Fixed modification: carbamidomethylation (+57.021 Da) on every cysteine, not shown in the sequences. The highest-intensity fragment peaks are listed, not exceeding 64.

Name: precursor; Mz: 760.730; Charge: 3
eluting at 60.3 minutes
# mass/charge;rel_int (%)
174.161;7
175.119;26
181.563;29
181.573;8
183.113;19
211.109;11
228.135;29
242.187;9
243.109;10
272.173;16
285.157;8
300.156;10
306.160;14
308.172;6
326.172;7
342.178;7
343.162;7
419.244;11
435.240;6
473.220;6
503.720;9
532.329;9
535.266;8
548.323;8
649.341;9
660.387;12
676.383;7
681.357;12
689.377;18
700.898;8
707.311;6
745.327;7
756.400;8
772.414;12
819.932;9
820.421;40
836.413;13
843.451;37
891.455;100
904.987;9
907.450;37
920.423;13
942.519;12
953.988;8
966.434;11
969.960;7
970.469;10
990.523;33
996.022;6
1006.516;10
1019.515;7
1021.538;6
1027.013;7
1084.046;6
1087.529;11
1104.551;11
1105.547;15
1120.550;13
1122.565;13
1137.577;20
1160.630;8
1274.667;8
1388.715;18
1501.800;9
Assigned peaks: y(1)+ +R = 175.119, y(2)+ +M = 306.160, y(3)+ +I = 419.244, y(4)+ +L = 532.329, y(5)+ +Q = 660.387, y(6)+ +C = 820.421, y(7)+ +A = 891.455, y(8)+ +V = 990.523, y(9)+ +K[+42.0106] = 1160.630, y(10)+ +N = 1274.667, y(11)+ +N = 1388.715, y(12)+ +I = 1501.800, y(18)++ = 1084.046, b(2)+ +LN = 228.135, b(3)+ +N = 342.178, b(9)+ = 1006.516, b(10)+ +N = 1120.550, b(2)-NH3+ = 211.109, int(NK[+42.0106]) = 285.157, int(ACQL) = 473.220
Interpretation: LNNNGIH[+15.9949]INNK[+42.0106]VACQLIMR
Assignment confidence: 98%
Also possible: n/a
Modified residues: oxidation on H7 and acetylation on K11
Calculated mass: 2279.1627 Da
Share of listed intensity explained: 43%
Measured neutral mass: 2279.168 Da

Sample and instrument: This one is from Saccharomyces cerevisiae. Recorded for this sample: material: cells; medium: medium lacking leucine and uracil. The sample was digested using trypsin. Measured on Orbitrap Eclipse (HCD).